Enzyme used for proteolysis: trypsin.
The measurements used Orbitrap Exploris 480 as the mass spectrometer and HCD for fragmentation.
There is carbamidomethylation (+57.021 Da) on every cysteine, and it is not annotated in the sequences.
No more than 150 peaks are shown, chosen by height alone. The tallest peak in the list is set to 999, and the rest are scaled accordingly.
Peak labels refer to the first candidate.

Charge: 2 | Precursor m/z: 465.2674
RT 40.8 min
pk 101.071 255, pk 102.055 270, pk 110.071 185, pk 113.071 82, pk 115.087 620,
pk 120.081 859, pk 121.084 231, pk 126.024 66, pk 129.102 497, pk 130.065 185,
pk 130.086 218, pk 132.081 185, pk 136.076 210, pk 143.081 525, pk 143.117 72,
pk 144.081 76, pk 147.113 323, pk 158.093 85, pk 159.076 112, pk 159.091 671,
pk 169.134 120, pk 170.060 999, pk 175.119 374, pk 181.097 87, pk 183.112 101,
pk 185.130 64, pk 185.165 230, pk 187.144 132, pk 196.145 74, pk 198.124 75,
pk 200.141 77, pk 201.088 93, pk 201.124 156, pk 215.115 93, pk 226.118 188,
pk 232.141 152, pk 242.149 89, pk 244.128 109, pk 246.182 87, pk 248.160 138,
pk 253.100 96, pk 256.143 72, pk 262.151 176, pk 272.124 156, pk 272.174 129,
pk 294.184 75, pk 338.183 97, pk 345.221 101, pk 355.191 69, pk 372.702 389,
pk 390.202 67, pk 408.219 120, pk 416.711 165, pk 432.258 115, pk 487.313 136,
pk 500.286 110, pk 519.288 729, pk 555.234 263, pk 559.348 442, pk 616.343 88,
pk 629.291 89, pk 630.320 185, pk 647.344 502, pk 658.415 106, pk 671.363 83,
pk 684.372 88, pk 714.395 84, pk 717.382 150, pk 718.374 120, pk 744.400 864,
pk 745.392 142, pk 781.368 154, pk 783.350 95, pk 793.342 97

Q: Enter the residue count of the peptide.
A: Length: 9 residues.

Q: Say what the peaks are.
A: 147.11 y_1+, 248.16 y_2+, 559.35 y_5+, 658.42 y_6+, 143.08 b_2+, 272.12 b_3+, 129.10 y_1-H2O+, 130.09 y_1-NH3+, 115.09 a_2+, 244.13 a_3+, 102.06 immonium E

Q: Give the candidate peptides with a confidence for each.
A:
1. AAEVPTLTK (prob. 0.95)
Looks chimeric with: WPQSSLGR, 2+, precursor 465.74. Ions: 175.12 y_1+, 232.14 y_2+, 432.26 y_4+, 519.29 y_5+, 647.34 y_6+, 744.40 y_7+